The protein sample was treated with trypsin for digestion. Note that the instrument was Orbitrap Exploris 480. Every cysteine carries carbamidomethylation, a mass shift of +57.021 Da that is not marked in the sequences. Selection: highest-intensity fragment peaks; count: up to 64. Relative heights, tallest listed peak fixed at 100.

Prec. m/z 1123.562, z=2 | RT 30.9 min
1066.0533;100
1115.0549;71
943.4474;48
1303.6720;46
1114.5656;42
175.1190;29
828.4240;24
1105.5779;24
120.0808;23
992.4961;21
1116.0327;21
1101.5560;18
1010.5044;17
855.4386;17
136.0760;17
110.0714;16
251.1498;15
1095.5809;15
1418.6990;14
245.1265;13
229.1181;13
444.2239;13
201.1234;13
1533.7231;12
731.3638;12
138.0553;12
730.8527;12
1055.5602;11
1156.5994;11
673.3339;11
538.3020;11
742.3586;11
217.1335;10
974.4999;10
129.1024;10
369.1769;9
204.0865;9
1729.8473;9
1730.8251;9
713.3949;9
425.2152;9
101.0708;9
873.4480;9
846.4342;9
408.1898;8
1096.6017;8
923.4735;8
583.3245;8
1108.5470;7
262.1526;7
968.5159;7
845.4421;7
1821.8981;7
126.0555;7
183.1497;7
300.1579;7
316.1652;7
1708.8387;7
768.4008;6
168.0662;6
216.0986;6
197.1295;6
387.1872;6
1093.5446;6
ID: DLASLGRDDFTSLSMVLYSR
Posterior probability: 99%
Other possibilities: none in contention
Calculated mass: 2245.1049 Da
Share of listed intensity explained: 63%
Bonds covered: 16 of 19
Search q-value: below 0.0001
Order not fixed by the main ion series: L5-R7, M15-V16
Marked peaks: {"imm(F)": 120.0808, "imm(Y)": 136.0760, "y1": 175.1190, "a2": 201.1234, "b2": 229.1181, "y2-NH3": 245.1265, "y2": 262.1526, "b3": 300.1579, "b4-H2O": 369.1769, "b4": 387.1872, "y3-NH3": 408.1898, "y3": 425.2152, "y4": 538.3020, "b7": 713.3949, "b14-H2O^2+": 730.8527, "y6": 768.4008, "b8": 828.4240, "y7": 855.4386, "b9": 943.4474, "y8": 968.5159, "y9": 1055.5602, "y19^2+": 1066.0533, "precursor-H2O^2+": 1114.5656, "precursor-NH3^2+": 1115.0549, "y10": 1156.5994, "y11": 1303.6720, "y12": 1418.6990, "y13": 1533.7231, "b16": 1708.8387, "y15-NH3": 1729.8473, "b17": 1821.8981}